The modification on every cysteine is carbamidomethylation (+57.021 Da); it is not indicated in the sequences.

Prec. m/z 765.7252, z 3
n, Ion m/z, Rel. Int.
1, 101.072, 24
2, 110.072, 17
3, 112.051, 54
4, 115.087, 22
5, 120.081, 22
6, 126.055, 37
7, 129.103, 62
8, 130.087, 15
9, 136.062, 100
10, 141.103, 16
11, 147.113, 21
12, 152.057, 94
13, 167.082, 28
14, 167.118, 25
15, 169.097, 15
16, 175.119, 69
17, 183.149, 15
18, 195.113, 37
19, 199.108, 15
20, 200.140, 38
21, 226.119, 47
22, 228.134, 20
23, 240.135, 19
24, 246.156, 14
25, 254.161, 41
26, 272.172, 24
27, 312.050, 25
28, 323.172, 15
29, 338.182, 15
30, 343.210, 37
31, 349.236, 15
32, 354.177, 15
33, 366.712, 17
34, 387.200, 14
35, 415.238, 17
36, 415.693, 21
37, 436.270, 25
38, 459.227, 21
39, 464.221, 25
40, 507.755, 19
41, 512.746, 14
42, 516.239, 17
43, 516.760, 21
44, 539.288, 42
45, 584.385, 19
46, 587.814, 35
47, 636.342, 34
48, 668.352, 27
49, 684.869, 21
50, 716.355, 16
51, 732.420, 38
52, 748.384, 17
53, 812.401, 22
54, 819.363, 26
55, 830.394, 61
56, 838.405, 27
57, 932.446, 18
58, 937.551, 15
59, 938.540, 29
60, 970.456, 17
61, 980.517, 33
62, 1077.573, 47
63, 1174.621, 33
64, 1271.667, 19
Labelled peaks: [(175.119, "y1"), (272.172, "y2"), (343.210, "y3"), (980.517, "y9"), (1077.573, "y10"), (539.288, "y10^2"), (1174.621, "y11"), (587.814, "y11^2"), (1271.667, "y12"), (636.342, "y12^2"), (684.869, "y13^2"), (254.161, "b2"), (830.394, "b7"), (464.221, "b8^2"), (512.746, "b9^2"), (349.236, "b3-H2O"), (436.270, "b4-H3PO4"), (516.239, "b4-H2O"), (732.420, "b7-H3PO4"), (366.712, "b7-H3PO4^2"), (415.238, "b8-H3PO4^2"), (323.172, "internal QPP"), (101.072, "Imm-Q")]
Sequence: RPLS(+79.97)PAQPPPPPPAPEKDAPR
Reliability: 0.99
Formula: C100H160N29O31P | Cleavages seen: 10 of 20 | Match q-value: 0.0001 | Protein: MIT domain-containing protein (NCU05926, Q7S0P7) | Protein positions: 592-612 | Organism: Neurospora crassa | Measured neutral mass: 2294.154 Da | Order not fixed by the main ion series: R1-P2, L3-Q7, P13-D18

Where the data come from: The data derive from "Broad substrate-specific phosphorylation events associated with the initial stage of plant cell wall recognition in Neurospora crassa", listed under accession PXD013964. The sample was sourced from Neurospora crassa. Conditions of this sample: strain: FGSC 2489; genotype: wild type; medium: Vogel's salts, pre-grown on 2% sucrose; treatment: D-xylose; dose: 2 mM; time: 2 minute; extract: IMAC phosphopeptide enrichment. enzyme=trypsin. The spectra were recorded on Q Exactive.